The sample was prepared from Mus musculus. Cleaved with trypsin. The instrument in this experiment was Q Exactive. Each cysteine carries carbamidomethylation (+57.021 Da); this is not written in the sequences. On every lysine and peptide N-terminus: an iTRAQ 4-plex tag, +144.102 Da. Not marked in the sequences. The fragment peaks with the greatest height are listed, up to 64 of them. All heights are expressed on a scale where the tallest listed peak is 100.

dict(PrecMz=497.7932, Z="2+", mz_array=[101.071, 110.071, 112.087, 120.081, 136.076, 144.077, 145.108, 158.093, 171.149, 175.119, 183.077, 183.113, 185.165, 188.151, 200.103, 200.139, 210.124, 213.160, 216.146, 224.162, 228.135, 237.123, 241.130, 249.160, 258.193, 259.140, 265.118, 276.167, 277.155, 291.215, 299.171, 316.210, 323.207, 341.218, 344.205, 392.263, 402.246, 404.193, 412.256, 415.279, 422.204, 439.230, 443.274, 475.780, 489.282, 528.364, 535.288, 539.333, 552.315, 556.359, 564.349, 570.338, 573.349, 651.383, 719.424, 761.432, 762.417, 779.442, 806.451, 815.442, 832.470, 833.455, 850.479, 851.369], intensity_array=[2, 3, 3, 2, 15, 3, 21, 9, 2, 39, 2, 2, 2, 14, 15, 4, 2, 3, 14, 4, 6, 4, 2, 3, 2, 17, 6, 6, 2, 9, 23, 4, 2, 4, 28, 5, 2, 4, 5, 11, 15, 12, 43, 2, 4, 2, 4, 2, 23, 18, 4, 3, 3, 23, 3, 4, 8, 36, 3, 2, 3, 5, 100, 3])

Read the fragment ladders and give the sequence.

The neutral mass is 993.572 Da for the 2+ precursor at m/z 497.7932.

y ions in order from the C-terminus, measured from water plus a proton (19.018):
y1 175.119: +156.101 = R
y2 276.167: +101.048 = T
y3 439.230: +163.063 = Y
y4 552.315: +113.085 = L/I
y5 651.383: +99.068 = V
y6 779.442: +128.059 = Q
Spacing between the final y ion and MH+: 215.14 = A with the terminal +144.10

b series, N-terminal end first, starting from the mass of a proton (1.007):
b1 216.146: +215.139 = A with the terminal +144.10
b2 344.205: +128.059 = Q
b3 443.274: +99.069 = V
b4 556.359: +113.085 = L/I
b5 719.424: +163.065 = Y
How far from the last b ion to MH+ minus water? 257.14 = a gap that fits R + T (order open)

AQVIYTR is the matched peptide, and its calculated mass is 993.573 Da. Caveat: nothing in these steps tells L from I.

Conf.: 99%
Annotation: y1 175.119, y2 276.167, y3 439.230, y4 552.315, y5 651.383, y6 779.442, b1 216.146, b2 344.205, b3 443.274, b4 556.359, b5 719.424, y1-NH3 158.093, y2-NH3 259.140, y3-NH3 422.204, y4-NH3 535.288, y6-H2O 761.432, y6-NH3 762.417, b4-NH3 539.333, a1 188.151, a2 316.210, a3 415.279, a4 528.364, prec-NH3++ 489.282, internal VI-CO 185.165, internal QV-CO 200.139, internal VI 213.160, internal QV 228.135, internal YT-CO 237.123, internal IY-CO 249.160, internal YT 265.118, internal IY 277.155, internal QVI 341.218, imm(Q) 101.071, imm(R-NH3) 112.087, imm(Y) 136.076, intact tag 145.108